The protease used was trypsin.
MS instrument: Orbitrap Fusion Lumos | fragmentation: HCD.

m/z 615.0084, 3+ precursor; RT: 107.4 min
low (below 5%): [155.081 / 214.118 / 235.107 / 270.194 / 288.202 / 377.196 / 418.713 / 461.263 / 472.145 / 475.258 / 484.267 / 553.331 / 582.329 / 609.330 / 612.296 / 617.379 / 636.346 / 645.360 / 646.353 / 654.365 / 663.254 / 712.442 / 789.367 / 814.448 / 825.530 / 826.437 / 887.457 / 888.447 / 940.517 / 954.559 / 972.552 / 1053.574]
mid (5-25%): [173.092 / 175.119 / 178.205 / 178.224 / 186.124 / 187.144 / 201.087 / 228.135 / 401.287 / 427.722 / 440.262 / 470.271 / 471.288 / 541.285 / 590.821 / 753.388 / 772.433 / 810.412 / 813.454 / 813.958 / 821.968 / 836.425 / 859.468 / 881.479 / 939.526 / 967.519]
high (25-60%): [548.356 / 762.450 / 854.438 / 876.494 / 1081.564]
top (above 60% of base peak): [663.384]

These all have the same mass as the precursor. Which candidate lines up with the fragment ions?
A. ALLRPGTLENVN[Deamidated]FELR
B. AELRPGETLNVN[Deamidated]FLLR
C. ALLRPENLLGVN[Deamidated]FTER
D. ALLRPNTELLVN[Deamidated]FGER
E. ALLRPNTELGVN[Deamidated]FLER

Option: B; peptide: AELRPGETLNVN[Deamidated]FLLR.

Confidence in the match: 99%
Peak identities: 155.081 (PG internal) | 173.092 (a2+) | 175.119 (y1+) | 186.124 (NV-CO internal) | 201.087 (b2+) | 214.118 (NV internal) | 228.135 (LN internal) | 270.194 (y2-H2O+) | 288.202 (y2+) | 377.196 (b7++) | 401.287 (y3+) | 418.713 (b8-H2O++) | 427.722 (b8++) | 470.271 (b4+) | 475.258 (b9-H2O++) | 484.267 (b9++) | 541.285 (b10++) | 548.356 (y4+) | 590.821 (b11++) | 609.330 (p-NH3+++) | 612.296 (PGETLN internal) | 646.353 (y5-NH3+) | 663.384 (y5+) | 753.388 (b7+) | 762.450 (y6+) | 813.454 (y14-NH3++) | 813.958 (y14-NH3++ M+1) | 821.968 (y14++) | 826.437 (b15-NH3++) | 836.425 (b8-H2O+) | 854.438 (b8+) | 859.468 (y7-NH3+) | 876.494 (y7+) | 939.526 (a9+) | 967.519 (b9+) | 972.552 (y8-NH3+) | 1053.574 (a10+) | 1081.564 (b10+)